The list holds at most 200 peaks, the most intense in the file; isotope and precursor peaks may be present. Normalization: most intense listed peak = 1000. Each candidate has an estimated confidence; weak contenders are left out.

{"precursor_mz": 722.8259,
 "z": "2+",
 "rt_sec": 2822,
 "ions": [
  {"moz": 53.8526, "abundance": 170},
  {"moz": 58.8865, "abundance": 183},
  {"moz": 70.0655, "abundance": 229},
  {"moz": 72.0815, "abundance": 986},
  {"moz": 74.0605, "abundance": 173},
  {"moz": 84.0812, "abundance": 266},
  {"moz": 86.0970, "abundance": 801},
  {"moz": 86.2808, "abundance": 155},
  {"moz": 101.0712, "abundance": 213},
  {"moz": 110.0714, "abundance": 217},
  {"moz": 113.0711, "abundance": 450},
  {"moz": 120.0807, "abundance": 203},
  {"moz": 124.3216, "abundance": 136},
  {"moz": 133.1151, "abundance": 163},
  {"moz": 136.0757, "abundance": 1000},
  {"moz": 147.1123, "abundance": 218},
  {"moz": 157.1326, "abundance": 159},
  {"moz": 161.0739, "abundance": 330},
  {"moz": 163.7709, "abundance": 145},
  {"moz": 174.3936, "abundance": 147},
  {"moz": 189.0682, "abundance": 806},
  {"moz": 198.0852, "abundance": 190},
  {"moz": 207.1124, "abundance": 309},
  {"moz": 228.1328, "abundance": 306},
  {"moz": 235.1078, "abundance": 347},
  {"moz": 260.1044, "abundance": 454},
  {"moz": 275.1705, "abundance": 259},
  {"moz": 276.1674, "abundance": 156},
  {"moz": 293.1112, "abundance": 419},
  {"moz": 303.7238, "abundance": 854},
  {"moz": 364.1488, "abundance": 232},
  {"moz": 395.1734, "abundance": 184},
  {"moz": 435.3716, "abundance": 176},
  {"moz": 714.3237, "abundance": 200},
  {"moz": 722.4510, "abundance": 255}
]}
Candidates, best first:
#1 GMAYELAAM[+15.9949]TDQK	0.90
Modifications: oxidation on M9; Monoisotopic mass: 1443.6374 Da; Error: -0.1 ppm; Intensity explained: 43%; Cleavages seen: 4 of 12; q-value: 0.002; Protein's organism: Fructobacillus tropaeoli; Order not fixed by the main ion series: G1-M2, Y4-D11
Peak assignments:
136.0757: immonium Y
189.0682: b2+
86.0970: immonium L/I
260.1044: b3+
161.0739: a2+
84.0812: immonium K-NH3
275.1705: y2+
364.1488: int AYE
147.1123: y1+
101.0712: immonium Q
714.3237: precursor-NH3++
74.0605: immonium T

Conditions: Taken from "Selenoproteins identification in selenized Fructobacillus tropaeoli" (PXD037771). Species sampled: Fructobacillus tropaeoli. Recorded for this sample: strain: CRL 2034; material: cell-free extract; medium: MRSf; time: 24 h growth; extract: size-exclusion chromatography selenium peak fraction, trypsin digest. Enzymatic digestion was performed using trypsin. The fragmentation method was HCD, and the measurements were made on Q Exactive HF.